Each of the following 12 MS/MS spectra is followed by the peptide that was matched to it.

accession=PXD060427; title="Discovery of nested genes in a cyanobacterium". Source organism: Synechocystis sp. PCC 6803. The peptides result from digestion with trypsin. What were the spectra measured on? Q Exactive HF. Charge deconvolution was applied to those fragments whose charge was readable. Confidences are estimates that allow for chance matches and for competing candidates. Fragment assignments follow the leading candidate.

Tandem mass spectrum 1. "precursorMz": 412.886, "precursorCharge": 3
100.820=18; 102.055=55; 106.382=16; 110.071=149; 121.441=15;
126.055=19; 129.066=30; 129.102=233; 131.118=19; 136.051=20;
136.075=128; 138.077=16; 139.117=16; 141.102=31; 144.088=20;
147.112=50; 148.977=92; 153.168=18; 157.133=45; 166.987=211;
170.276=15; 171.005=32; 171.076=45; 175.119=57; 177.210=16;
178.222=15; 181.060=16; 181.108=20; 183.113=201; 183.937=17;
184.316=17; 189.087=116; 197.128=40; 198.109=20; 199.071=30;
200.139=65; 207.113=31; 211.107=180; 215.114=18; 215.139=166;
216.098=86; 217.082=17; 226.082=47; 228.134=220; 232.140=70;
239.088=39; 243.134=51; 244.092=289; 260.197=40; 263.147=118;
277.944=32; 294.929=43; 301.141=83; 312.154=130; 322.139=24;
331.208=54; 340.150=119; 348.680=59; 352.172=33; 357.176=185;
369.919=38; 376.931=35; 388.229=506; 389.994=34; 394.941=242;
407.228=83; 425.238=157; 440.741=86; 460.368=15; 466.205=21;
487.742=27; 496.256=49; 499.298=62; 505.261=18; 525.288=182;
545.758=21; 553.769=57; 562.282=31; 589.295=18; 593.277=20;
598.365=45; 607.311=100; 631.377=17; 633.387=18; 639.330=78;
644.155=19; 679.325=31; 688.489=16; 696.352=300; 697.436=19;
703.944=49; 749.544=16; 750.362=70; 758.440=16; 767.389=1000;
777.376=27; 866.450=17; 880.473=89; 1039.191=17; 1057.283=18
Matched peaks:
y1 +R 175.119
y2 +G 232.140
y3 +V 331.208
y4 +G 388.229
y5 +H 525.288
y5 2+ 263.147
y6 +N 639.330
y7 +G 696.352
y7 2+ 348.680
y8 +A 767.389
y9 +I 880.473
y9 2+ 440.741
y10 2+ +E 505.261
y11 2+ +N 562.282
b2 +LN 228.134
b3 +E 357.176
y2-NH3 215.114
y7-NH3 679.325
y8-NH3 750.362
y10-H2O 2+ 496.256
y11-NH3 2+ 553.769
b2-NH3 211.107
b3-NH3 340.150
a2 200.139
int. AG 129.066
int. EI-CO 215.139
int. NE-CO 216.098
int. NE-H2O 226.082
int. EI 243.134
int. NE 244.092
immonium E 102.055
immonium H 110.071
Assignment: LNEIAGNHGVGR - confident, 99%

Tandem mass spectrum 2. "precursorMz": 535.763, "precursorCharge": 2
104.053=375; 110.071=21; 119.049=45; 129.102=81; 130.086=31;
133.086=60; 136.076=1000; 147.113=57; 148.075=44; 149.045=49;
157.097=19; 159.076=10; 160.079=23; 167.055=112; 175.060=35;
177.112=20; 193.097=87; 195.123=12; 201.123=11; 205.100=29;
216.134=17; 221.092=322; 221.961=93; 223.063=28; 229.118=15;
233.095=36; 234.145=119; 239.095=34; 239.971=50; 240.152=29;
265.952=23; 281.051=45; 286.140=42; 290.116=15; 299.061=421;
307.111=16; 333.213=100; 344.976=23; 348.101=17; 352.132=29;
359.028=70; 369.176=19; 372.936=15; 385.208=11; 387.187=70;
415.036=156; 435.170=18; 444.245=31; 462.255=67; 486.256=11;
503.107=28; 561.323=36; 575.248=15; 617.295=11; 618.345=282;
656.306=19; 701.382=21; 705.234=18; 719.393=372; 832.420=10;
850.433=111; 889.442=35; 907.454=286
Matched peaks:
y1 +K 147.113
y2 +S 234.145
y3 +V 333.213
y4 +E 462.255
y5 +V 561.323
y6 +G 618.345
y7 +T 719.393
y8 +M 850.433
y9 +G 907.454
b2 +YG 221.092
b3 +M 352.132
y1-H2O 129.102
y1-NH3 130.086
y2-H2O 216.134
y4-H2O 444.245
y7-H2O 701.382
y8-H2O 832.420
y9-H2O 889.442
b4-H2O 435.170
a2 193.097
int. GV 157.097
int. TG 159.076
int. VE-CO 201.123
int. MT-CO 205.100
int. VE 229.118
int. MT 233.095
int. GVE 286.140
int. GMT 290.116
int. GVEV 385.208
int. TGVE 387.187
immonium M 104.053
immonium Y 136.076
Assignment: YGMTGVEVSK - confident, 99%

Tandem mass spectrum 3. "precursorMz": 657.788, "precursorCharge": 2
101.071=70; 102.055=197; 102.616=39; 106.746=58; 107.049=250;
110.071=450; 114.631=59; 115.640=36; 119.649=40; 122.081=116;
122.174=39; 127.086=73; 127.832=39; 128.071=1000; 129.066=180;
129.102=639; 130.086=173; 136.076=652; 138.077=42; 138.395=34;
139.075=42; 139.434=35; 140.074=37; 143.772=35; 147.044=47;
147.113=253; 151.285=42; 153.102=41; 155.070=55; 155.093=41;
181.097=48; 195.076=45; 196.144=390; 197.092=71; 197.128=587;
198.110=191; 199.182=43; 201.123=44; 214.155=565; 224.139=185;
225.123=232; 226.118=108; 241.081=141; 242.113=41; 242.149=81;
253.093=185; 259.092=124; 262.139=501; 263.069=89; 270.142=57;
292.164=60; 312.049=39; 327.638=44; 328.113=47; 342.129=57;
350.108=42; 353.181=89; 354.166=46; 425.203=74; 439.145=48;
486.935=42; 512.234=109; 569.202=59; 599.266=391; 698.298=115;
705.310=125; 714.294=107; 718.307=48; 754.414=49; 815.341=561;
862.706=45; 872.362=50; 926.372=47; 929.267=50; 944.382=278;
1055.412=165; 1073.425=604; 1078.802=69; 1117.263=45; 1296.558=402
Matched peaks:
y1 +K 147.113
y2 +D 262.139
y3 +Y 425.203
y4 +S 512.234
y5 +S 599.266
y6 +D 714.294
y7 +T 815.341
y8 +E 944.382
y9 +E 1073.425
b2 +QI 242.149
y1-H2O 129.102
y1-NH3 130.086
y8-H2O 926.372
y9-H2O 1055.412
b2-H2O 224.139
b2-NH3 225.123
b3-H2O 353.181
b3-NH3 354.166
b6-H2O 698.298
b8-H2O 872.362
a1 101.071
a2 214.155
int. EE-H2O 241.081
int. EE 259.092
immonium E 102.055
immonium Y 136.076
Assignment: QIEETDSSYDK - confident, 99%

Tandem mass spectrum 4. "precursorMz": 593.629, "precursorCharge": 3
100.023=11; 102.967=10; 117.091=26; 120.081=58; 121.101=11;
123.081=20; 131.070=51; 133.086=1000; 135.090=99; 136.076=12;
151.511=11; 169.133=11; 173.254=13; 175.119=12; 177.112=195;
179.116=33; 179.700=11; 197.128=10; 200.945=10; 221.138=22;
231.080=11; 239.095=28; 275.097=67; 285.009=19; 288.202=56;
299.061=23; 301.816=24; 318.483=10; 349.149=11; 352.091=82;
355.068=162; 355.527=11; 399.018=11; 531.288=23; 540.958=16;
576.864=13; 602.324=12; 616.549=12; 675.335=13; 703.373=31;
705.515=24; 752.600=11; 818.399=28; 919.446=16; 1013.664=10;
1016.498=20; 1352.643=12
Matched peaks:
y1 +R 175.119
y2 +I 288.202
y4 +QD 531.288
y5 +A 602.324
y6 +T 703.373
y7 +D 818.399
y8 +T 919.446
y9 +P 1016.498
b3 +QGY 349.149
immonium F 120.081
immonium Y 136.076
Assignment: QGYFPVAPTDTAQDIR - probable, 90%

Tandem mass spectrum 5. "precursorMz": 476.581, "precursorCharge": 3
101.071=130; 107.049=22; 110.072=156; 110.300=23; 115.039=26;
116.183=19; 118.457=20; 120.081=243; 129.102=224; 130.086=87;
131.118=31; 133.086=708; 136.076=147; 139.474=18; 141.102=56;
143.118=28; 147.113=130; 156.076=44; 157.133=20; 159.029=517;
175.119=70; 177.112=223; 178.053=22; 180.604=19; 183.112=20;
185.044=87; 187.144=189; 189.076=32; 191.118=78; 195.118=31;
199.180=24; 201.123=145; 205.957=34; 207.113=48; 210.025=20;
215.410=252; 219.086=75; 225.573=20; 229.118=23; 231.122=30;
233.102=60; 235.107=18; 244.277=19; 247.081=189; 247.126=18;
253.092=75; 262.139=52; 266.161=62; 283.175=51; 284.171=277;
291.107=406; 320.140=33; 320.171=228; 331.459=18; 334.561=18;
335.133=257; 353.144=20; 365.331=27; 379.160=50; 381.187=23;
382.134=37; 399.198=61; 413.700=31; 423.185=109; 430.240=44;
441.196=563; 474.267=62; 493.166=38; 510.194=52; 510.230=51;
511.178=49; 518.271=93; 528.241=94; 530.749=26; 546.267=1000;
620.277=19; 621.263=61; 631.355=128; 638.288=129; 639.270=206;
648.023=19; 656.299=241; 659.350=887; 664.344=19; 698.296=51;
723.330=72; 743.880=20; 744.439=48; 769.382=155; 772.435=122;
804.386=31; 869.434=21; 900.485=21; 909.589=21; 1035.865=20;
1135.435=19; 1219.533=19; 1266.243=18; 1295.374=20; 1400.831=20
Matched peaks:
y1 +K 147.113
y2 +H 284.171
y3 +D 399.198
y4 +E 528.241
y5 +Q 656.299
y6 +L 769.382
b2 +RY 320.171
b4 +PE 546.267
b5 +L 659.350
b6 +L 772.435
b7 +Q 900.485
y1-H2O 129.102
y1-NH3 130.086
y2-H2O 266.161
y3-H2O 381.187
y4-H2O 510.230
y5-H2O 638.288
y5-NH3 639.270
y5-NH3 2+ 320.140
a4 518.271
a5 631.355
a6 744.439
int. EDH 382.134
int. QEDH 510.194
immonium Q 101.071
immonium H 110.072
immonium Y 136.076
Assignment: RYPELLQEDHK - confident, 99%

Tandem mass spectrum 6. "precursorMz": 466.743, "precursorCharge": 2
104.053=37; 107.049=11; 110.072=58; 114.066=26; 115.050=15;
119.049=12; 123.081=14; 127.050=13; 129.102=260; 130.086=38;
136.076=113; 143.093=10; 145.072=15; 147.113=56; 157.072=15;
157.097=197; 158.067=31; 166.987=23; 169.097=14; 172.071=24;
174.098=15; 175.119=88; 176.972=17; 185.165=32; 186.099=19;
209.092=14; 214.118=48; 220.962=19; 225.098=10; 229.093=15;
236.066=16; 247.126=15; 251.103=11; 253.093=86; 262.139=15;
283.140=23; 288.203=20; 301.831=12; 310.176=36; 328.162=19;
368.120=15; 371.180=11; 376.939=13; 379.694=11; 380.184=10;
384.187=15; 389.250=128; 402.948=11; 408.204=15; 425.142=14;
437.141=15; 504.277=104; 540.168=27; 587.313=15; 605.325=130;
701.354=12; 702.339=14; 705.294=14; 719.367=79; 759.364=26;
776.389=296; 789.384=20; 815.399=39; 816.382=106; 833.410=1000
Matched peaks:
y1 +R 175.119
y2 +L 288.203
y3 +T 389.250
y4 +D 504.277
y5 +T 605.325
y6 +N 719.367
y7 +G 776.389
y8 +G 833.410
b2 +VG 157.097
b3 +G 214.118
b4 +N 328.162
y5-H2O 587.313
y6-H2O 701.354
y6-NH3 702.339
y7-NH3 759.364
y7-H2O 2+ 379.694
y7-NH3 2+ 380.184
y8-H2O 815.399
y8-NH3 816.382
y8-H2O 2+ 408.204
a2 129.102
int. GG 115.050
int. GN 172.071
int. GGN 229.093
Assignment: VGGNTDTLR - confident, 99%

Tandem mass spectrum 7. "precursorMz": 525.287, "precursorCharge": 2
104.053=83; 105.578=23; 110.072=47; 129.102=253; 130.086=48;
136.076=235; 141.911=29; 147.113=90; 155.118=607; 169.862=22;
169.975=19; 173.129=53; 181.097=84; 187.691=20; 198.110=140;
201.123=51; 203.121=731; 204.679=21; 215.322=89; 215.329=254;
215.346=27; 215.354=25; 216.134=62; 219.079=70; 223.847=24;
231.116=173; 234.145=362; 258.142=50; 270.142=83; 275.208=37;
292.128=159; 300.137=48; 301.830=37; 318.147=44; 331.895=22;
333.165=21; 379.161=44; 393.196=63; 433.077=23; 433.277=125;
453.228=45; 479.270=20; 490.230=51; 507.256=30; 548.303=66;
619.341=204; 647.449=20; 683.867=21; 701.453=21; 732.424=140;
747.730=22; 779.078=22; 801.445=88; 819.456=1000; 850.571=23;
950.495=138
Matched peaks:
y1 +K 147.113
y2 +K 275.208
y4 +GT 433.277
y5 +D 548.303
y6 +A 619.341
y7 +L 732.424
y8 +S 819.456
y9 +M 950.495
b2 +VM 231.116
b3 +S 318.147
y1-H2O 129.102
y1-NH3 130.086
y8-H2O 801.445
b3-H2O 300.137
a2 203.121
int. SL-CO 173.129
int. SL 201.123
int. MS 219.079
immonium M 104.053
Assignment: VMSLADGTKK - confident, 99%

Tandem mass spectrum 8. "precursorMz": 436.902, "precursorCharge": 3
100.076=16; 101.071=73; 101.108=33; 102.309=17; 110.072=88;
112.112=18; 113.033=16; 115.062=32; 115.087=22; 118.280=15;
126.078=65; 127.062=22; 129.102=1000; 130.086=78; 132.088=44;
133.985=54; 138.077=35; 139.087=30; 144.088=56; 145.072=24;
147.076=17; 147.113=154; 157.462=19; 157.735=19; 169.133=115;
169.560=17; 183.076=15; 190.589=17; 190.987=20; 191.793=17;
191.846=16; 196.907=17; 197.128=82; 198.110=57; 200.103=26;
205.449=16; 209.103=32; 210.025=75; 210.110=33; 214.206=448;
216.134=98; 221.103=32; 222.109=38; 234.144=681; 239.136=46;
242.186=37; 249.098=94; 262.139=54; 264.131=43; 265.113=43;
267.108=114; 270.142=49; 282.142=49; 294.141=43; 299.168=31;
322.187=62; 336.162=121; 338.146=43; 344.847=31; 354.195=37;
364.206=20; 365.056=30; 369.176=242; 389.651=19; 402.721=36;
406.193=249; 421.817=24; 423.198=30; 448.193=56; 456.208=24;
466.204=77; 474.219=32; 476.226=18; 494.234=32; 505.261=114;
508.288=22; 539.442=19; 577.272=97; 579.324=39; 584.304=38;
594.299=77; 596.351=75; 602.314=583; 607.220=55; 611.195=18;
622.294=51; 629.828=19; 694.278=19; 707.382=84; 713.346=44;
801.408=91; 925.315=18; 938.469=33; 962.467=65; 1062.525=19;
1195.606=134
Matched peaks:
y1 +K 147.113
y2 +S 234.144
y4 +GD 406.193
y5 +V 505.261
y6 +P 602.314
y8 +AQ 801.408
y9 +H 938.469
y11 +KE 1195.606
b2 +IK 242.186
b4 +EH 508.288
b5 +A 579.324
b6 +Q 707.382
b6 2+ 354.195
b7 2+ +P 402.721
y1-H2O 129.102
y1-NH3 130.086
y2-H2O 216.134
y6-H2O 584.304
y7-NH3 713.346
int. EHA 338.146
int. PVGD 369.176
int. PVGDS 456.208
int. EHAQ 466.204
immonium Q 101.071
immonium K 101.108
immonium H 110.072
Assignment: IKEHAQPVGDSK - confident, 99%

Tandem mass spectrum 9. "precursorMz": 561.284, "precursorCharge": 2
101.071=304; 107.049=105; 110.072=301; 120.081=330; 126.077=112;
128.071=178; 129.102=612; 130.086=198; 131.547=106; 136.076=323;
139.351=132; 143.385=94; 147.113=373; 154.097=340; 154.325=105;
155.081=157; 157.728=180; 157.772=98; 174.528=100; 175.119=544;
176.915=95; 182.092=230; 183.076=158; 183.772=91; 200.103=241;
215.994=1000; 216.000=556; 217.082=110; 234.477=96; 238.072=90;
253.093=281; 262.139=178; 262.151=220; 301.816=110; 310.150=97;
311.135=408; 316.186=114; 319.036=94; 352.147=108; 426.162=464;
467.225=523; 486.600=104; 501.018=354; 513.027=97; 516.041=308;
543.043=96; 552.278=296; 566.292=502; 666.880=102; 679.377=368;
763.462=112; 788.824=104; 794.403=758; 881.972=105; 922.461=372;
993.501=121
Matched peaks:
y1 +R 175.119
y3 +YE 467.225
y4 +V 566.292
y5 +L 679.377
y6 +D 794.403
y7 +Q 922.461
y8 +A 993.501
b2 +QA 200.103
b2-H2O 182.092
b2-NH3 183.076
b3-H2O 310.150
b3-NH3 311.135
b4-NH3 426.162
a1 101.071
p-H2O 2+ 552.278
immonium Y 136.076
Assignment: QAQDLVYER - confident, 99%

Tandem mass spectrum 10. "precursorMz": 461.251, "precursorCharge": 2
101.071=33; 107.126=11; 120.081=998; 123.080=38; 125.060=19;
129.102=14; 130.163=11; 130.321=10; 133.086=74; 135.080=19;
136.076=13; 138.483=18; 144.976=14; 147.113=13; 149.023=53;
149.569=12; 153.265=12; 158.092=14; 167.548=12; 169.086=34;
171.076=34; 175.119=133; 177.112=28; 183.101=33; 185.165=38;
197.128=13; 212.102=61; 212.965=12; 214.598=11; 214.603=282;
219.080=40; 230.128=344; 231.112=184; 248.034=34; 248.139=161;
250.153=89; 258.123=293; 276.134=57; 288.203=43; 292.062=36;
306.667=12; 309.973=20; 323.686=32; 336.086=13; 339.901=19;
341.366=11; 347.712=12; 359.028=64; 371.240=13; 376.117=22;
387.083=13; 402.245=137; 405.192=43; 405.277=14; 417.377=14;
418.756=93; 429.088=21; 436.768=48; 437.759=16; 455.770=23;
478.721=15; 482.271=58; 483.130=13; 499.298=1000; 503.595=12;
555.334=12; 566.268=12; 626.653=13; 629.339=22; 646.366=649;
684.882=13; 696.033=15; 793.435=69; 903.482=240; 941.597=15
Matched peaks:
y1 +R 175.119
y2 +L 288.203
y3 +N 402.245
y4 +P 499.298
y4 2+ 250.153
y5 +F 646.366
y5 2+ 323.686
y6 +F 793.435
b2 +QF 276.134
y1-NH3 158.092
y4-NH3 482.271
y5-NH3 629.339
b2-H2O 258.123
b3-H2O 405.192
a1 101.071
a2 248.139
int. PN 212.102
immonium F 120.081
Assignment: QFFPNLR - confident, 99%

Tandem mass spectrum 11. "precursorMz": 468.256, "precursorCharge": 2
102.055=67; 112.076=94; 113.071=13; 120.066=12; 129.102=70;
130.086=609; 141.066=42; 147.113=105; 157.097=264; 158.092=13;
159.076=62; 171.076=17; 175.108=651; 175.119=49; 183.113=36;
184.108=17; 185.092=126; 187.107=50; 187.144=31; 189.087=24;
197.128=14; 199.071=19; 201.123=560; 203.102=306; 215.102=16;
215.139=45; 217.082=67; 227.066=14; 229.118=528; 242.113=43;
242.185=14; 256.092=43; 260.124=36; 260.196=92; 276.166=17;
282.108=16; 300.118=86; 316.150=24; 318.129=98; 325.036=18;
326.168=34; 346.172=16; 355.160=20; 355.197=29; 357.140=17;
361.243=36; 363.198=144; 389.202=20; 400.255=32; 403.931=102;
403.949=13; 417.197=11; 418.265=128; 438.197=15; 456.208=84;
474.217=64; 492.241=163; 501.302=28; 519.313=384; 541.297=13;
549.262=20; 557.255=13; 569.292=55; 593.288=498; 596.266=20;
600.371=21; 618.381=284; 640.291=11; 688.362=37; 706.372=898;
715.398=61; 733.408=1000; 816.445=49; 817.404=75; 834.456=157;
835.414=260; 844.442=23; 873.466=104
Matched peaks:
y1 +K 147.113
y2 +I 260.196
y3 +T 361.243
y4 +G 418.265
y5 +T 519.313
y6 +V 618.381
y7 +D 733.408
y8 +T 834.456
b2 +TT 203.102
b3 +D 318.129
b4 +V 417.197
y1-H2O 129.102
y1-NH3 130.086
y2-H2O 242.185
y4-H2O 400.255
y4-NH3 2+ 201.123
y5-H2O 501.302
y6-H2O 600.371
y7-H2O 715.398
y8-H2O 816.445
b2-H2O 185.092
b3-H2O 300.118
b6-H2O 557.255
a2 175.108
a4 389.202
int. TG-H2O 141.066
int. TG 159.076
int. DV-CO 187.107
int. TI-CO 187.144
int. TD-CO 189.087
int. TI-H2O 197.128
int. TD-H2O 199.071
int. DV 215.102
int. TI 215.139
int. TD 217.082
int. TGT-H2O 242.113
int. TGT 260.124
int. TDV 316.150
Assignment: TTDVTGTIK - confident, 99%

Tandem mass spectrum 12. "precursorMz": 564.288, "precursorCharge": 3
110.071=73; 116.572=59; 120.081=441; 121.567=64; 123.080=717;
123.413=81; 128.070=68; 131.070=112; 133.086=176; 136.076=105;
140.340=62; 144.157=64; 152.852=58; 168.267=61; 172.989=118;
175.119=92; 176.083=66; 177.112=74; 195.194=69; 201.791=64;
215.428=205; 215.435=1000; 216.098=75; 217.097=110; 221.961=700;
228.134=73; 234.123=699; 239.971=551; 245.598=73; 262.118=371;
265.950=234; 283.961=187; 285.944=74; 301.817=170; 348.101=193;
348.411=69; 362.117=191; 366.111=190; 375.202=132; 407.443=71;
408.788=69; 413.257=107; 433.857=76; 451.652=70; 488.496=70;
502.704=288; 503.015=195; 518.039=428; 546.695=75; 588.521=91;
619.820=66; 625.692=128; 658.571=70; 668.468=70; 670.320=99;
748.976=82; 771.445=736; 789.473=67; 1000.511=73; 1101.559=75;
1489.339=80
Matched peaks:
y1 +R 175.119
y7 771.445
y9 +ND 1000.511
y10 +T 1101.559
b2 +NF 262.118
b3 +L 375.202
a2 234.123
immonium F 120.081
Assignment: NFLNTTNDPNSGKIR - probable, 90%